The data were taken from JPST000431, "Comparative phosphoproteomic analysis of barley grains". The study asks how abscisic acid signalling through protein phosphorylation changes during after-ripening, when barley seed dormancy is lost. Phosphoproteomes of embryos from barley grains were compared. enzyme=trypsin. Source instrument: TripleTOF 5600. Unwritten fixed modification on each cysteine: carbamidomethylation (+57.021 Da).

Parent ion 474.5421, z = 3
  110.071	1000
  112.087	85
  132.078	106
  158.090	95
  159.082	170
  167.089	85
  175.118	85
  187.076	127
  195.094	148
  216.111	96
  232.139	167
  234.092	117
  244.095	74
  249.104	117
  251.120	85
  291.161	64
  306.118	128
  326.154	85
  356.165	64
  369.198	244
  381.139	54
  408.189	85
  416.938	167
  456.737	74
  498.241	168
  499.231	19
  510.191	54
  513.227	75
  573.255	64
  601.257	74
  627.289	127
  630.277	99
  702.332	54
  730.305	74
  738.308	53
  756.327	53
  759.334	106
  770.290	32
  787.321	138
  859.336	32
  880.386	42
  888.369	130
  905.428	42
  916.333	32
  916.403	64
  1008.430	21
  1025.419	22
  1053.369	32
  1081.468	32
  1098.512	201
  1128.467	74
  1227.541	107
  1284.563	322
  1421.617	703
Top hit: HGEGEREEEHGR
Estimated confidence: secure
PTMs: none
Chemical formula: C55H84N22O23
Intensity explained: 58%
Residues the ladder does not order: G4-E5
Fragment annotation: {"110.07": "H immonium", "112.09": "R-NH3 immonium", "158.09": "y_1-NH3", "167.09": "a_2", "175.12": "y_1", "232.14": "y_2", "244.10": "int. GEG", "306.12": "b_3-H2O", "369.20": "y_3", "498.24": "y_4", "510.19": "b_5", "627.29": "y_5", "738.31": "y_6-H2O", "756.33": "y_6", "1081.47": "y_9-NH3", "1098.51": "y_9", "1227.54": "y_10", "1284.56": "y_11", "1421.62": "parent"}